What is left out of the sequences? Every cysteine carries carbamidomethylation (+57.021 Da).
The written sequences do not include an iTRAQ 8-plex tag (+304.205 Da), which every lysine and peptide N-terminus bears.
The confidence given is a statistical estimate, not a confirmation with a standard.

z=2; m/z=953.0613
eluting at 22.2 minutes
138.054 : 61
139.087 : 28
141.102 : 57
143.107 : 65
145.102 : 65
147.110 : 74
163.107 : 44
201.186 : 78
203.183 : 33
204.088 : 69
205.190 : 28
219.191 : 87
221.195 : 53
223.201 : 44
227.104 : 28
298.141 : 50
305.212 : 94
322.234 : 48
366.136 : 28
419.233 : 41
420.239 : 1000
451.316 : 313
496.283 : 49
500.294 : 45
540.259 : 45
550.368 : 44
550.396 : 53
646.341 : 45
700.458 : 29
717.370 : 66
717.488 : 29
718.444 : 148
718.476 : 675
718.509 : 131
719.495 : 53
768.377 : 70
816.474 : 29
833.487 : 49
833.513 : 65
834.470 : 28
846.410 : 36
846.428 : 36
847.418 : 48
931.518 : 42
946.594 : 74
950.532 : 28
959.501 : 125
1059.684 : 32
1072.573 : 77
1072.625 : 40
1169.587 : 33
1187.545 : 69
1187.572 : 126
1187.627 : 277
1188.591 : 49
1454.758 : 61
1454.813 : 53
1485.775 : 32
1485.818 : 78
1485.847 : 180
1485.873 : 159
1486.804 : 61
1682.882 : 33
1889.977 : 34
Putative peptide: DPEAELIDPAVK
P(correct): 0.99
Runners-up: none
PTMs: only the fixed ones
Chemical formula: C71[13C]14H141N19[15N]2O27
Precursor mass error: +19.1 ppm
Bonds covered: 9 of 11
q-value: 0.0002
Protein's organism: Arachis hypogaea
Precursor neutral mass: 1904.108 Da
Order not shown by the fragments: P2-E3, P9-A10
Fragment assignments:
int PE: 227.10
int PEA: 298.14
whole tag: 305.21
b1: 420.24
y1: 451.32
y2: 550.40
b3: 646.34
b4: 717.37
y4: 718.48
y5-NH3: 816.47
y5: 833.51
b5: 846.41
y6: 946.59
b6: 959.50
y7: 1059.68
b7: 1072.57
b8-H2O: 1169.59
b8: 1187.63
b11: 1454.76
y11: 1485.85

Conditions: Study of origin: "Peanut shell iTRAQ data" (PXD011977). Taxon: Arachis hypogaea. Sample details: run type: fraction series; material: shell; extract: high-pH reversed-phase peptide fraction; itraq channels: mixed treatment conditions. Protein cleavage by trypsin. Acquisition was done on TripleTOF 5600.